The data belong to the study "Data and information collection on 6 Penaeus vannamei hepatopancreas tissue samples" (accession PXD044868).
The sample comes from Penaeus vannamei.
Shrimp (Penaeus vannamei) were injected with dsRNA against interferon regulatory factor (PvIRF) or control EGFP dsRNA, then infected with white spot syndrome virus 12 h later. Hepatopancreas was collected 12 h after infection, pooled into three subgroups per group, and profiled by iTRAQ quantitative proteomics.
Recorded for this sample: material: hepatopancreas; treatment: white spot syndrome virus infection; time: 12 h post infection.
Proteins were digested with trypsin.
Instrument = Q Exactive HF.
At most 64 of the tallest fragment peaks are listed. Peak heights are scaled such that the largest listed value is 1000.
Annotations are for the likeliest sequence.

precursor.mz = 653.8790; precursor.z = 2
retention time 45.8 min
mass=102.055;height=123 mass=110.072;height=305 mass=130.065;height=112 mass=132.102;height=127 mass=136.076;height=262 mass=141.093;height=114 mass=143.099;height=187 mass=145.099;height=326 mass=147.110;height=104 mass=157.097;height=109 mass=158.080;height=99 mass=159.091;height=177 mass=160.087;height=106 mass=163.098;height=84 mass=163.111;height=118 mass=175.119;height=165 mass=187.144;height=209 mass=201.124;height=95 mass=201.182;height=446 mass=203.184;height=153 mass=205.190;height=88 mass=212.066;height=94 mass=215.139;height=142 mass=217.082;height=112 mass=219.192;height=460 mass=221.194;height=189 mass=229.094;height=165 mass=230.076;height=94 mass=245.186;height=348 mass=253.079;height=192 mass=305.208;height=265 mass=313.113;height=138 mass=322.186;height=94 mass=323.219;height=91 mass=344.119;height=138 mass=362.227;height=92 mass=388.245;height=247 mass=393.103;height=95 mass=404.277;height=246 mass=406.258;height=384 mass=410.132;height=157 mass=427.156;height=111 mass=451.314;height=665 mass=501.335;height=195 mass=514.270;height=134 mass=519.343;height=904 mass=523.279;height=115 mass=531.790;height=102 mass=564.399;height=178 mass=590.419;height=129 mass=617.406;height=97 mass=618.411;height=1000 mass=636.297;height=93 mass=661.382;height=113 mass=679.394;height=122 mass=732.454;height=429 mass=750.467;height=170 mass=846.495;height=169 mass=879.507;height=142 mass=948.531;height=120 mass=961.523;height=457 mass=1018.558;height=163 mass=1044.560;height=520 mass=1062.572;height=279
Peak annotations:
- 132.10: y1 +L
- 245.19: y2 +L
- 406.26: b1 +[iTRAQ8plex]-T
- 519.34: b2 +L
- 618.41: b3 +V
- 732.45: b4 +N
- 846.50: b5 +N
- 961.52: b6 +D
- 1062.57: b7 +T
- 501.34: b2-H2O
- 1044.56: b7-H2O
- 590.42: a3
- 344.12: internal NND
Best candidate: [iTRAQ8plex]-TLVNNDTLL 0.99
Mods: an iTRAQ 8-plex tag on the N-terminus
Molecular formula: C50[13C]7H99N14[15N]O19
Calculated monoisotopic mass: 1305.7447 Da
Mass error: -0.9 ppm
Bond coverage: 8 of 8
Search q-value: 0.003
Residues the ladder does not order: none